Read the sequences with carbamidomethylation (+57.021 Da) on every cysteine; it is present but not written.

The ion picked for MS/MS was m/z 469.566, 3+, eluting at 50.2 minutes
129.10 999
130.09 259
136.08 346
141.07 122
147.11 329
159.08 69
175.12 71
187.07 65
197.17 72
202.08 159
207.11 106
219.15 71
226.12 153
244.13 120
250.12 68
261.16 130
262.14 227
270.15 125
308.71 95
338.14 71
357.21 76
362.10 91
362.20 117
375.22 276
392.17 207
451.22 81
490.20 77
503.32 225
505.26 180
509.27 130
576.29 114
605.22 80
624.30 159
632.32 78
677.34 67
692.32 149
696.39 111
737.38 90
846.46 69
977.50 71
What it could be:
#1 ADDKMDDIKLDK (0.99)
PTMs: none; Backbone bonds with an ion: 8 of 11; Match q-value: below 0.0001; Taxon: Fusobacterium nucleatum
Peak labels:
y1: 147.11
y2: 262.14
y3: 375.22
y4: 503.32
y5(2+): 308.71
y7: 846.46
y8: 977.50
b2: 187.07
y1-H2O: 129.10
y1-NH3: 130.09
y2-H2O: 244.13
y3-H2O: 357.21
a2: 159.08
int. MDD: 362.10
int. DDKM: 490.20
Apparently also in the isolation window: SNIDFTGGK, 2+, precursor 469.73. Ions: b2 202.08, y3 261.16, y4 362.20, y5 509.27, y6 624.30, y7 737.38

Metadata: The sample is from Fusobacterium nucleatum subsp. nucleatum ATCC 23726. Conditions of this sample: strain: ATCC 23726; material: cells; genome: NZ_CP028109.1. Proteins were subjected to digestion with trypsin. The measurements used Orbitrap Fusion as the mass spectrometer and HCD for fragmentation.